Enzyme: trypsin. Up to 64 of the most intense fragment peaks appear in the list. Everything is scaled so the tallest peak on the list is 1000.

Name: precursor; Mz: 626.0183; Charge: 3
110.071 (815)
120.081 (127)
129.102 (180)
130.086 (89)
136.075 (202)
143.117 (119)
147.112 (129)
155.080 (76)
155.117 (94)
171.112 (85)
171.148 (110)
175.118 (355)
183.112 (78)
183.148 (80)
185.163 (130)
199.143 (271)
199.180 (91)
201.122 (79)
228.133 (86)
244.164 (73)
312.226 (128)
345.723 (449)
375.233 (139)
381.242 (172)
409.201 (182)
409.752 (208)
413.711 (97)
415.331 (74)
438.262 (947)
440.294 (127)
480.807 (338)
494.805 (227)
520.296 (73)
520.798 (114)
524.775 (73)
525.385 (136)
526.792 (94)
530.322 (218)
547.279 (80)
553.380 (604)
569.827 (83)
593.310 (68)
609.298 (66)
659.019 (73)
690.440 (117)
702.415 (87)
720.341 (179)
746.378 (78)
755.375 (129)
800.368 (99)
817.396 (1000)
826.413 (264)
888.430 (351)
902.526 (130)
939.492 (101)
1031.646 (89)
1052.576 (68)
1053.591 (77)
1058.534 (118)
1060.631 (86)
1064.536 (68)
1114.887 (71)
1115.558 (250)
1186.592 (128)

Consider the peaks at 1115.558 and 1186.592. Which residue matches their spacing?
The residue matching the gap of 71.034 is alanine (A), residue mass 71.037.

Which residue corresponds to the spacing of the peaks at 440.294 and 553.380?
Here the gap is 113.086, a match for leucine or isoleucine (L/I) with its residue mass of 113.084.

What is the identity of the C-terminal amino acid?
Arginine (R).

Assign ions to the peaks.
175.118: y_1+ +R | 720.341: y_7+ | 817.396: y_8+ +P | 409.201: y_8++ | 888.430: y_9+ +A | 1058.534: y_11+ +GL | 1115.558: y_12+ +G | 1186.592: y_13+ +A | 440.294: b_4+ | 553.380: b_5+ +I | 690.440: b_6+ +H | 345.723: b_6++ | 381.242: b_7++ +A | 409.752: b_8++ +G | 438.262: b_9++ +G | 494.805: b_10++ +L | 530.322: b_11++ +A | 800.368: y_8-NH3+ | 525.385: a_5+ | 143.117: internal-VA-CO | 155.080: internal-PG | 171.112: internal-VA | 228.133: internal-GGL | 110.071: H immonium

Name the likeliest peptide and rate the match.
RVAIIHAGGLAPGMNTAAR
Chance of being right: 0.99

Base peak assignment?
Ion y_8+ is the peak at m/z 817.396: the last 8 residues (PGMNTAAR), charge 1+.